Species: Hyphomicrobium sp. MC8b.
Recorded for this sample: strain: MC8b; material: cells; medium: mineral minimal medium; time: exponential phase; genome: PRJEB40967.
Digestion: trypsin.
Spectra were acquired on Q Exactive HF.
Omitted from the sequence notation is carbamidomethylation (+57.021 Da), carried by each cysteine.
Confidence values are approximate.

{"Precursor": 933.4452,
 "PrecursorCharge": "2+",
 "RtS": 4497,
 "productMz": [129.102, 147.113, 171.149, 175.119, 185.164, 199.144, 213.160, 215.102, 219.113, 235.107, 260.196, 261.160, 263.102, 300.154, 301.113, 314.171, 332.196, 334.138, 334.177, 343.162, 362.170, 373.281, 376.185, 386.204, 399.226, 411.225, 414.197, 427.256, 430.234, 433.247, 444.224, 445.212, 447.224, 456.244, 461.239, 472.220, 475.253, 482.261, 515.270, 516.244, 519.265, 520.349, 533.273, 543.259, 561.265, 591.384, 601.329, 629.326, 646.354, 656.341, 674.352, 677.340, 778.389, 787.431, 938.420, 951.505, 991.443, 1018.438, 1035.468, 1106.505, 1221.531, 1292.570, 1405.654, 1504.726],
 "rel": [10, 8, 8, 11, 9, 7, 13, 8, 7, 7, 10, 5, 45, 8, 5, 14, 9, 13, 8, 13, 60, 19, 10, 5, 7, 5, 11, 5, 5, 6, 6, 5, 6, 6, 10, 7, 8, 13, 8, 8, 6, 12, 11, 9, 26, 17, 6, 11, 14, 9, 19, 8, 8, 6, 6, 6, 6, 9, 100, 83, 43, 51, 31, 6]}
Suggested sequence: FDVVLADAPCTGTGTWR
Assignment confidence: 99%
Monoisotopic mass: 1864.8778 Da
Explained intensity: 62%
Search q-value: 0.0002
Observed mass: 1864.876 Da
Annotation:
- internal VV-CO, 171.149
- y1, 175.119
- internal VL-CO, 185.164
- internal VV, 199.144
- internal VL, 213.160
- internal DV, 215.102
- a2, 235.107
- b2, 263.102
- internal LAD, 300.154
- internal DVV, 314.171
- a3, 334.177
- b3, 362.170
- internal VLAD, 399.226
- internal DVVL, 427.256
- a4, 433.247
- b4, 461.239
- y4, 519.265
- y6, 677.340
- y7, 778.389
- y8, 938.420
- y9-NH3, 1018.438
- y9, 1035.468
- y10, 1106.505
- y11, 1221.531
- y12, 1292.570
- y13, 1405.654
- y14, 1504.726